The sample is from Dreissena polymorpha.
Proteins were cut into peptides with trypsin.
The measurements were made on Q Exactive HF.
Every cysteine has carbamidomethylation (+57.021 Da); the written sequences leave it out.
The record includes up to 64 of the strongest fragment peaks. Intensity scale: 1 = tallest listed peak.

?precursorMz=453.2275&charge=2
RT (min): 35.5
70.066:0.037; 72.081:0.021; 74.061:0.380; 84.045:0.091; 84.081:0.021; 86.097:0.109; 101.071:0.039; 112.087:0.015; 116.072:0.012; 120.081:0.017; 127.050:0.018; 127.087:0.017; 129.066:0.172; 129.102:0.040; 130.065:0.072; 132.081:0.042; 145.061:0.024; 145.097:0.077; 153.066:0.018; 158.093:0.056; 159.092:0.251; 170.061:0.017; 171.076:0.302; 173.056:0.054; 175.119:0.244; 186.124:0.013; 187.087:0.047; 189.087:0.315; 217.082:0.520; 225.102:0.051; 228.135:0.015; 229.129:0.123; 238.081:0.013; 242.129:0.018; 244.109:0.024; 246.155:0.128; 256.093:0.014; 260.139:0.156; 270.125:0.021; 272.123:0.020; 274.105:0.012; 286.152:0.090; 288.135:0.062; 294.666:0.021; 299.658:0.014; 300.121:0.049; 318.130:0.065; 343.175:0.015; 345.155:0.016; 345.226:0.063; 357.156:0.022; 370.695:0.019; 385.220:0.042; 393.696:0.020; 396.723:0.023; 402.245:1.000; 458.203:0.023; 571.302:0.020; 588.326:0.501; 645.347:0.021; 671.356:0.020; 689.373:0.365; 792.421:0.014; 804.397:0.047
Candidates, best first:
1. TDTWGVAR [very high, 99%]
Intensity explained: 76% | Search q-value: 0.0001 | Species: Dreissena polymorpha | Measured neutral mass: 904.440 Da
Assigned peaks: immonium V (72.081); a_1 (74.061); immonium R-NH3 (112.087); y_1-NH3 (158.093); immonium W (159.092); y_1 (175.119); a_2 (189.087); b_2 (217.082); internal GVA (228.135); y_2-NH3 (229.129); internal WG (244.109); y_2 (246.155); internal TW-CO (260.139); internal TW-H2O (270.125); y_5-NH3 2+ (286.152); internal TW (288.135); y_5 2+ (294.666); b_3-H2O (300.121); b_3 (318.130); internal WGV (343.175); internal TWG (345.155); y_3 (345.226); y_4-NH3 (385.220); y_7-H2O 2+ (393.696); y_4 (402.245); y_5-NH3 (571.302); y_5 (588.326); y_6-H2O (671.356); y_6 (689.373); y_7 (804.397)